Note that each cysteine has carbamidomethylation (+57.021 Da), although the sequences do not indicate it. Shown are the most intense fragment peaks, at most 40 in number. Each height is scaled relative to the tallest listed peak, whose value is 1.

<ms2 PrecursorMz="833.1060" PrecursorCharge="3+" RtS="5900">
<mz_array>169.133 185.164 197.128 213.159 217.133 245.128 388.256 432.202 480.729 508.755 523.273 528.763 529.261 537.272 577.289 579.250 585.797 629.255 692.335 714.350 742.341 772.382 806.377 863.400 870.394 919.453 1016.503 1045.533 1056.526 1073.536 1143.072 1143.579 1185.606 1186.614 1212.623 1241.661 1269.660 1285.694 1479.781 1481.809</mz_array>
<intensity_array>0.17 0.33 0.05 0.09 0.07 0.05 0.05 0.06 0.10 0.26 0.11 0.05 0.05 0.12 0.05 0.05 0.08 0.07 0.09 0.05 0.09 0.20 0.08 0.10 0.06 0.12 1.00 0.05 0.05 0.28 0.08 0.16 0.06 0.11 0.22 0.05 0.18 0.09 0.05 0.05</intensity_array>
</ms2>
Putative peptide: VIPSQEHLNGPLPVPFTN[-17.0265]GEIQK (very low, 35%); or none of these (medium, 65%)
Observed mass: 2496.296 Da
Peak annotations:
m/z 1016.503: y_9
m/z 185.164: a_2
m/z 508.755: y_9^2
m/z 1212.623: y_11
m/z 772.382: y_7
m/z 169.133: int. PV-CO
m/z 1143.579: y_21^2 13C
m/z 919.453: y_8
m/z 1285.694: b_12
m/z 692.335: int. PSQEHL
m/z 213.159: b_2
m/z 1143.072: y_21^2
m/z 629.255: int. PFTN[-17.0265]GE
m/z 217.133: int. PF-CO
m/z 245.128: int. PF
m/z 388.256: y_3
m/z 1479.781: y_14
m/z 579.250: int. PSQEH
m/z 197.128: int. PV
m/z 1481.809: b_14

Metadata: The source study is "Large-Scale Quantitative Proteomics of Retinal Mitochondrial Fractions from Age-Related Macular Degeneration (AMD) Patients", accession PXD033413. The sample was taken from Homo sapiens. Sample conditions: material: retinal pigment epithelium, organelle-enriched fraction; clinical group: early AMD (Minnesota Grading System stage 2). The proteins underwent trypsin digestion. Run on Orbitrap Fusion Lumos.